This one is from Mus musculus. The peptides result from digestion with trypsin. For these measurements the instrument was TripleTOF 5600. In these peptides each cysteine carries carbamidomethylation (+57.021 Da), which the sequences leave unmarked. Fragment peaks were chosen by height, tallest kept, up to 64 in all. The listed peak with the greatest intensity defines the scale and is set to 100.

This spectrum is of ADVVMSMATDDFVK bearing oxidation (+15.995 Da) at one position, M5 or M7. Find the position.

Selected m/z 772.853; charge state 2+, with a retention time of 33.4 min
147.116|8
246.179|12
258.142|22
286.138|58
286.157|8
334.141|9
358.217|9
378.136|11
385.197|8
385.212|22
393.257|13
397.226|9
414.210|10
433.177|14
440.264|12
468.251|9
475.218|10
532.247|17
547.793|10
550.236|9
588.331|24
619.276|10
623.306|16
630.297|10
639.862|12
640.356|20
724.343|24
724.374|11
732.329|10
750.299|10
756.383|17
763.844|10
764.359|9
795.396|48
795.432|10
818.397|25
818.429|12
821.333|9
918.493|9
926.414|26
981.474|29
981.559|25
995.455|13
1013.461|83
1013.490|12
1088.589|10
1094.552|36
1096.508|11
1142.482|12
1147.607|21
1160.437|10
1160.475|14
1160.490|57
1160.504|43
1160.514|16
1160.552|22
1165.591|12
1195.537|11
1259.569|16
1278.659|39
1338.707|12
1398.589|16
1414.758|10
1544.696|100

Modification at M5 explains b5 at 532.247, y8 at 926.414 and y9 at 1013.461; modification at M7 does not. The modification sits at M5, so the peptide is ADVVM[Oxidation]SMATDDFVK.

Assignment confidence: secure
Fragment matches:
246.179: y2 +VK
393.257: y3 +F
623.306: y5 +DD
724.343: y6 +T
795.396: y7 +A
926.414: y8 +M
1013.461: y9 +S
1160.490: y10 +M[Oxidation]
1259.569: y11 +V
630.297: y11²⁺
286.138: b3 +ADV
385.212: b4 +V
532.247: b5 +M[Oxidation]
619.276: b6 +S
1398.589: b13
995.455: y9-H2O
1142.482: y10-H2O
258.142: a3
763.844: precursor-H2O²⁺
1544.696: precursor
334.141: internal VM[Oxidation]S